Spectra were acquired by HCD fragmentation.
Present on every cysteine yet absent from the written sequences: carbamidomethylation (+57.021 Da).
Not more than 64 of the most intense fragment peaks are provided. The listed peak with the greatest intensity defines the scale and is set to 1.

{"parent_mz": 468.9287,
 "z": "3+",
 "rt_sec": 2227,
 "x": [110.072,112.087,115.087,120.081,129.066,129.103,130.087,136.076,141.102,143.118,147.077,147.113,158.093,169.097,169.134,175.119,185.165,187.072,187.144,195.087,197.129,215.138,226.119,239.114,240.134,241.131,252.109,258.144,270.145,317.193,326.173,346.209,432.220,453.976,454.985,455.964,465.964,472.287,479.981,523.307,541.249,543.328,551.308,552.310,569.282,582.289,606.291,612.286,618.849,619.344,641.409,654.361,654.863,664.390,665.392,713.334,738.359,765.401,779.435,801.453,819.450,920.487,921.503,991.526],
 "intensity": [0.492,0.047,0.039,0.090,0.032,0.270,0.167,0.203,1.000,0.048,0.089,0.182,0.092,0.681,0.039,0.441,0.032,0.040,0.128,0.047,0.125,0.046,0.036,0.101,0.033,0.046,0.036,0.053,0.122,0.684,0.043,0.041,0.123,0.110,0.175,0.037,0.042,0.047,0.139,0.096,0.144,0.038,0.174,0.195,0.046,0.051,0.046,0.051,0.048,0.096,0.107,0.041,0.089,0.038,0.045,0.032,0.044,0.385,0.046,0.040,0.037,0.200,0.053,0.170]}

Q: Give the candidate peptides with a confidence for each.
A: PATLTRPVHDAAR [high, 99%]

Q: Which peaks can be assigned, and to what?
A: 141.102 a2 | 317.193 y3 | 169.097 b2 | 110.072 Imm-H | 175.119 y1 | 765.401 y7 | 187.144 internal TL-CO | 197.129 internal PV | 432.220 y4 | 270.145 b3 | 158.093 y1-NH3 | 921.503 y8 | 618.849 y11^2 | 112.087 Imm-R-NH3 | 472.287 internal TLTR | 215.138 internal TL | 569.282 y5 | 654.361 y12^2 | 187.072 internal DA | 169.134 internal PV-CO